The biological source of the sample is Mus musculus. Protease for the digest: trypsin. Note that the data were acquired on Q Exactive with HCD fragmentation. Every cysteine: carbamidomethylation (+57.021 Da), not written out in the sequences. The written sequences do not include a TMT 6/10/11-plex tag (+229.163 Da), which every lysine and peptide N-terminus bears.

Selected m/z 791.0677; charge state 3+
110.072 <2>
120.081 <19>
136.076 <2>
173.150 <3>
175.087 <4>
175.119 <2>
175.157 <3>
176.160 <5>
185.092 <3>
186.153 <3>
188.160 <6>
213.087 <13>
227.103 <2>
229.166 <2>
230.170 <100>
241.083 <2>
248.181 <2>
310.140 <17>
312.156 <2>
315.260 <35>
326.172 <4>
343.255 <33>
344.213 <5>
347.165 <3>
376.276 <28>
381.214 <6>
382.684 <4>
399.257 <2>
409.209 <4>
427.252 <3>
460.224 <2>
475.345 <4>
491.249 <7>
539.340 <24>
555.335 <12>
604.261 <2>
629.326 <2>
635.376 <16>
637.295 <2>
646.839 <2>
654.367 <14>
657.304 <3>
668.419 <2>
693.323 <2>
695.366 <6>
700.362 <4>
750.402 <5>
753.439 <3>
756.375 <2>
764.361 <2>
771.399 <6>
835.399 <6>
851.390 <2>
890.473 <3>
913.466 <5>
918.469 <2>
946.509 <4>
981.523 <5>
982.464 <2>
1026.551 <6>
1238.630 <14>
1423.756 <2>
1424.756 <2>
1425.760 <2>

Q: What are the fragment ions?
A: 376.276 y1+ | 539.340 y2+ | 654.367 y3+ | 753.439 y4+ | 981.523 y7+ | 646.839 y10++ | 695.366 y11++ | 344.213 b1+ | 491.249 b2+ | 693.323 b3+ | 764.361 b4+ | 835.399 b5+ | 982.464 b6+ | 427.252 b2-CH4SO+ | 629.326 b3-CH4SO+ | 700.362 b4-CH4SO+ | 771.399 b5-CH4SO+ | 918.469 b6-CH4SO+ | 310.140 int(PPD) | 312.156 int(PDV) | 409.209 int(PPDV) | 120.081 immonium F | 136.076 immonium Y | 230.170 intact tag

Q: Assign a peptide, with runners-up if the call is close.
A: NM(ox)W(ox)AAFPPDVGGNVDYK - 0.90

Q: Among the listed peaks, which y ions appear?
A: y1, y2, y3, y4, y7, y10 and y11.